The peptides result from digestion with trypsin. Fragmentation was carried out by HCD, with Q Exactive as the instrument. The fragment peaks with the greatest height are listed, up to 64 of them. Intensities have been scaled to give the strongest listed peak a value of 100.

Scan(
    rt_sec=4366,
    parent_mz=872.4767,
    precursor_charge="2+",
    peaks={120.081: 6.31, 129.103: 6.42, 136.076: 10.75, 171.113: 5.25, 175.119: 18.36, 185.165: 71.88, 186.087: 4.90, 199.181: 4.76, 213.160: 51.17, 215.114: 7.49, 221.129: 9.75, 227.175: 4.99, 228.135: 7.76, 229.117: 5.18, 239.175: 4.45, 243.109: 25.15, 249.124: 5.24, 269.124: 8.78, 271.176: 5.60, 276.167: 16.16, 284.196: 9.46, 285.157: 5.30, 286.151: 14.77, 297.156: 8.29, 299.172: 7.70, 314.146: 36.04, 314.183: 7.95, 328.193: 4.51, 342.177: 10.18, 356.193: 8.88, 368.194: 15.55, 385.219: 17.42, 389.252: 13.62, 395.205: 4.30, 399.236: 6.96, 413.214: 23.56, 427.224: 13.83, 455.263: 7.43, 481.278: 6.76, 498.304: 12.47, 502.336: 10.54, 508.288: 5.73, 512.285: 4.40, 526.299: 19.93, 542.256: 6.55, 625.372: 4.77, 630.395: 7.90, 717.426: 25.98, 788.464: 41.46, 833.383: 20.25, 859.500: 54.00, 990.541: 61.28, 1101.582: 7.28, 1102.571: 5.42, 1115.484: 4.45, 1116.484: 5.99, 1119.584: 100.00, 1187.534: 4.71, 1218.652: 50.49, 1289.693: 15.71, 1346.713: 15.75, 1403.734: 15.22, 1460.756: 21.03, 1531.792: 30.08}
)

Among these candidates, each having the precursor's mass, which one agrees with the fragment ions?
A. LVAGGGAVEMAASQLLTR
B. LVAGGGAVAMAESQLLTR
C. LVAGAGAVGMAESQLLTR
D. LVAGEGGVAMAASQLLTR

A fits best. The matched b and y ions number 21 for A, 18 for B, 11 for C and 14 for D.

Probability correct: 99%
Assigned peaks: 171.113 -> VA internal; 175.119 -> y1; 185.165 -> a2; 186.087 -> AGG internal; 199.181 -> LL-CO internal; 213.160 -> b2; 227.175 -> LL internal; 228.135 -> VAG internal; 229.117 -> VE internal; 243.109 -> AGGG internal; 276.167 -> y2; 284.196 -> b3; 285.157 -> VAGG internal; 389.252 -> y3; 455.263 -> b6; 498.304 -> a7; 502.336 -> y4; 508.288 -> b7-H2O; 526.299 -> b7; 625.372 -> b8; 630.395 -> y5; 717.426 -> y6; 788.464 -> y7; 859.500 -> y8; 990.541 -> y9; 1101.582 -> y10-H2O; 1119.584 -> y10; 1218.652 -> y11; 1289.693 -> y12; 1346.713 -> y13; 1403.734 -> y14; 1460.756 -> y15; 1531.792 -> y16